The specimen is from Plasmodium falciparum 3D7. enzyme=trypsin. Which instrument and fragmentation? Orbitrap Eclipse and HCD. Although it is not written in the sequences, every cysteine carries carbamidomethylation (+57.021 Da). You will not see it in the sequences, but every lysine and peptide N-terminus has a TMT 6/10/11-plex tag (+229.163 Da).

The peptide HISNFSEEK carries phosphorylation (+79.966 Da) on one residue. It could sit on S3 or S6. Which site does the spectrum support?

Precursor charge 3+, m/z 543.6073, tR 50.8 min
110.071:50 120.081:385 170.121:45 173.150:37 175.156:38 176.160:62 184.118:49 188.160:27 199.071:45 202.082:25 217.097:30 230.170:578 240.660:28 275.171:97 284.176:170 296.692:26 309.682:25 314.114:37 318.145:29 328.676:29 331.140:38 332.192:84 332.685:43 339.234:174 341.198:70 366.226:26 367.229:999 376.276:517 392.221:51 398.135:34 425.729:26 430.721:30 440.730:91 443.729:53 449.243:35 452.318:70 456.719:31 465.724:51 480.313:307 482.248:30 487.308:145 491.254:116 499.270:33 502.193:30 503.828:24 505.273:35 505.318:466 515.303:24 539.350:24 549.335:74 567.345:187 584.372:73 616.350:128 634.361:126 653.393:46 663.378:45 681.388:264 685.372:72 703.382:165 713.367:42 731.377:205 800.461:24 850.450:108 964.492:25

S6 carries the modification: HISNFS[+79.9663]EEK. Fits S6, not S3: b3++ at 284.176, b3 at 567.345 and b4 at 681.388.

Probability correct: 0.99
Fragment ions: immonium H 110.071, immonium F 120.081, b1++ 184.118, int SN 202.082, intact tag 230.170, b2++ 240.660, b3-H2O++ 275.171, b3++ 284.176, b4-H2O++ 332.192, b4-NH3++ 332.685, a1 339.234, b4++ 341.198, b1 367.229, y1 376.276, y5-H3PO4++ 425.729, b6-H3PO4++ 449.243, a2 452.318, b2 480.313, y2-H2O 487.308, y2 505.318, a3 539.350, b3-H2O 549.335, b3 567.345, y3-H2O 616.350, y3 634.361, a4 653.393, b4-H2O 663.378, b4 681.388, y4-H3PO4 703.382, y5-H3PO4 850.450, y6-H3PO4 964.492